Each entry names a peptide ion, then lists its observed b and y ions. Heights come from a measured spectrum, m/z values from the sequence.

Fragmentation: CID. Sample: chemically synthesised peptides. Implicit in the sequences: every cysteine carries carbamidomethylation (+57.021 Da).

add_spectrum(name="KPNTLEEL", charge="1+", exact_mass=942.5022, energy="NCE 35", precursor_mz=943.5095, x=[340.198, 390.187, 441.246, 503.271, 554.330, 604.319, 683.372, 718.362, 812.415, 815.415], y=[4, 3, 8, 2, 35, 6, 71, 9, 100, 38], ion=["b(3)", "y(3)", "b(4)", "y(4)", "b(5)", "y(5)", "b(6)", "y(6)", "b(7)", "y(7)"])

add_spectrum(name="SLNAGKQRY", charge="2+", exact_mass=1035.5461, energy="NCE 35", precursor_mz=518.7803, x=[201.123, 297.672, 315.166, 326.182, 338.182, 361.701, 386.203, 418.722, 428.243, 443.225, 466.241, 475.264, 571.320, 594.336, 651.357, 699.378, 722.394, 836.437], y=[9, 2, 11, 4, 9, 10, 9, 100, 30, 3, 35, 13, 1, 12, 56, 3, 34, 34], ion=["b(2)", "y(4)++", "b(3)", "y(5)++", "y(2)", "y(6)++", "b(4)", "y(7)++", "b(8)++", "b(5)", "y(3)", "y(8)++", "b(6)", "y(4)", "y(5)", "b(7)", "y(6)", "y(7)"])

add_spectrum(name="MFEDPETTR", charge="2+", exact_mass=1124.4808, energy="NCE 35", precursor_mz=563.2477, x=[276.167, 279.116, 302.158, 377.214, 408.159, 424.193, 497.727, 506.257, 523.186, 603.310, 718.337, 749.281, 847.379, 850.329, 951.376, 994.448], y=[3, 34, 3, 4, 19, 1, 10, 2, 36, 63, 46, 2, 100, 3, 1, 19], ion=["y(2)", "b(2)", "y(5)++", "y(3)", "b(3)", "y(7)++", "y(8)++", "y(4)", "b(4)", "y(5)", "y(6)", "b(6)", "y(7)", "b(7)", "b(8)", "y(8)"])

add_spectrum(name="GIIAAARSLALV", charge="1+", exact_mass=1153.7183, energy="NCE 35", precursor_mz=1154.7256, x=[355.234, 426.271, 497.308, 653.409, 658.425, 729.462, 740.441, 800.499, 853.525, 871.536, 924.562, 984.620, 1037.647, 1097.704], y=[2, 4, 6, 32, 4, 2, 12, 8, 12, 12, 38, 4, 100, 2], ion=["b(4)", "b(5)", "b(6)", "b(7)", "y(6)", "y(7)", "b(8)", "y(8)", "b(9)", "y(9)", "b(10)", "y(10)", "b(11)", "y(11)"])

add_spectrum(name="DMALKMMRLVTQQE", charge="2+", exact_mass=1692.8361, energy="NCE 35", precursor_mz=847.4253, x=[247.075, 276.119, 318.112, 404.178, 411.190, 431.196, 489.240, 502.763, 505.225, 559.291, 568.284, 595.316, 604.294, 632.331, 688.873, 690.331, 709.869, 717.378, 724.392, 773.899, 789.912, 821.372, 873.479, 977.473, 1004.519, 1090.557, 1135.560, 1189.625, 1263.655, 1290.673, 1376.739, 1418.732, 1447.776], y=[2, 10, 10, 5, 2, 7, 3, 3, 10, 5, 9, 5, 8, 8, 13, 13, 17, 21, 27, 100, 50, 20, 14, 10, 21, 17, 30, 70, 12, 9, 2, 15, 2], ion=["b(2)", "y(2)", "b(3)", "y(3)", "b(7)++", "b(4)", "b(8)++", "y(8)++", "y(4)", "b(5)", "y(9)++", "b(10)++", "y(5)", "y(10)++", "y(11)++", "b(6)", "b(12)++", "y(6)", "y(12)++", "b(13)++", "y(13)++", "b(7)", "y(7)", "b(8)", "y(8)", "b(9)", "y(9)", "b(10)", "y(10)", "b(11)", "y(11)", "b(12)", "y(12)"])

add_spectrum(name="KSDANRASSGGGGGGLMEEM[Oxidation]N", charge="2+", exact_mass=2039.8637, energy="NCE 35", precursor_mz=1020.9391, x=[331.161, 516.241, 630.290, 669.222, 672.342, 743.379, 752.352, 782.306, 816.873, 830.411, 839.327, 855.862, 881.395, 896.349, 913.376, 917.444, 953.370, 954.912, 956.892, 974.465, 1010.392, 1031.486, 1067.413, 1088.508, 1124.435, 1145.529, 1202.551, 1211.467, 1259.572, 1298.499, 1369.536, 1372.656, 1503.697, 1525.637, 1632.740, 1710.717, 1761.782], y=[12, 6, 6, 19, 19, 25, 12, 12, 50, 25, 6, 12, 88, 12, 38, 25, 25, 100, 94, 38, 6, 19, 12, 12, 12, 25, 12, 12, 12, 19, 6, 38, 38, 12, 19, 31, 6], ion=["b(3)", "b(5)", "b(15)++", "y(5)", "b(6)", "b(7)", "b(17)++", "y(6)", "b(18)++", "b(8)", "y(7)", "y(18)++", "b(19)++", "y(8)", "y(19)++", "b(9)", "y(9)", "b(20)++", "y(20)++", "b(10)", "y(10)", "b(11)", "y(11)", "b(12)", "y(12)", "b(13)", "b(14)", "y(13)", "b(15)", "y(14)", "y(15)", "b(16)", "b(17)", "y(16)", "b(18)", "y(18)", "b(19)"])

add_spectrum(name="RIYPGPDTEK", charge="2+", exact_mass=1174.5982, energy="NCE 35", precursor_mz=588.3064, x=[270.192, 276.155, 377.203, 400.208, 433.256, 450.732, 492.230, 515.254, 530.309, 646.304, 684.383, 743.357, 799.410, 900.457, 906.420, 1019.504, 1029.500], y=[5, 4, 59, 1, 61, 8, 2, 3, 5, 5, 2, 49, 100, 20, 7, 6, 54], ion=["b(2)", "y(2)", "y(3)", "b(7)++", "b(3)", "b(8)++", "y(4)", "b(9)++", "b(4)", "y(6)", "b(6)", "y(7)", "b(7)", "b(8)", "y(8)", "y(9)", "b(9)"])